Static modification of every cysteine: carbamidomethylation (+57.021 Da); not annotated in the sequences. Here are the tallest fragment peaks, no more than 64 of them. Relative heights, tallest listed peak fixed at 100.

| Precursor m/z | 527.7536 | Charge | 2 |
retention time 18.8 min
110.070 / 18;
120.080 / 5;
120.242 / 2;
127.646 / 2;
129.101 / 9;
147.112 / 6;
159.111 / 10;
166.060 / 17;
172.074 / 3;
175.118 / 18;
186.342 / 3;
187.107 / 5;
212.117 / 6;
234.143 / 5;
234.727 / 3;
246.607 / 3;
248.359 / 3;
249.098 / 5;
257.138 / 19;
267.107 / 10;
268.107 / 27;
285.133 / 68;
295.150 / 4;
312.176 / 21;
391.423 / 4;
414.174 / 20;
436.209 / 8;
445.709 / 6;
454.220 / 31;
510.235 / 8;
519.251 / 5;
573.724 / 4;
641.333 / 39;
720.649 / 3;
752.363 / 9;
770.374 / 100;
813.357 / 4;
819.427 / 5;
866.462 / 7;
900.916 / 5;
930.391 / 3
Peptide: FHELSEHR
Assignment confidence: 99%
Modified residues: none
Molecular formula: C46H67N15O14
Theoretical neutral mass: 1053.4992 Da
Precursor mass error: -6.2 ppm
Matched intensity: 71%
Bonds covered: 5 of 7
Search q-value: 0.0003
Marked peaks: 110.07 [immonium H] | 120.08 [immonium F] | 175.12 [y1] | 249.10 [int. HE-H2O] | 257.14 [a2] | 267.11 [int. HE] | 285.13 [b2] | 295.15 [y2-NH3] | 312.18 [y2] | 414.17 [b3] | 445.71 [y7-NH3++] | 454.22 [y7++] | 510.24 [y4-H2O] | 641.33 [y5] | 752.36 [y6-H2O] | 770.37 [y6]

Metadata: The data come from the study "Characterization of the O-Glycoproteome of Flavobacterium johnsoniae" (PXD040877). Organism(s): Flavobacterium johnsoniae UW101. Conditions of this sample: strain: UW101; material: soluble fraction; extract: SDS-PAGE gel bands, trypsin digest. Enzymatic digestion was performed using trypsin. Recorded on Orbitrap Fusion Lumos.